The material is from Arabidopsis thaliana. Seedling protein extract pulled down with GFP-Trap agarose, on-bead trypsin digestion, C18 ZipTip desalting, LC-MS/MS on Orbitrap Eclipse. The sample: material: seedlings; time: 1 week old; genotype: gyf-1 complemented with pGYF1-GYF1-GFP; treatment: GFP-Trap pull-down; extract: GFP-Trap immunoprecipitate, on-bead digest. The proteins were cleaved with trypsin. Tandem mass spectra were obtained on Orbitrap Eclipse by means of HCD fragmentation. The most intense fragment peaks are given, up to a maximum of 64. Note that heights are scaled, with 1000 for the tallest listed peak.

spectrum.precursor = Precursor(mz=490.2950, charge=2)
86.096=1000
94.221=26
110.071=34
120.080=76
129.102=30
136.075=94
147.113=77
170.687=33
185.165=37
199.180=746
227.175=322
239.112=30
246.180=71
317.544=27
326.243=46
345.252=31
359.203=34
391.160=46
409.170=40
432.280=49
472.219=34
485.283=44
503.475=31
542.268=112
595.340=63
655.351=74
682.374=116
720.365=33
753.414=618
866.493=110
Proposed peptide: LLASYSVVK
Assignment confidence: 0.99
Competing matches: n/a
Mods: none
Elemental formula: C46H78N10O13
Precursor mass error: +0.5 ppm
Matched intensity: 82%
Bonds covered: 8 of 8
Residues the ladder does not order: none
Assignments: immonium L/I = 86.096; y1-H2O = 129.102; immonium Y = 136.075; y1 = 147.113; a2 = 199.180; b2 = 227.175; y2 = 246.180; y3 = 345.252; int. ASYS = 409.170; y4 = 432.280; y5 = 595.340; y6 = 682.374; y7 = 753.414; y8 = 866.493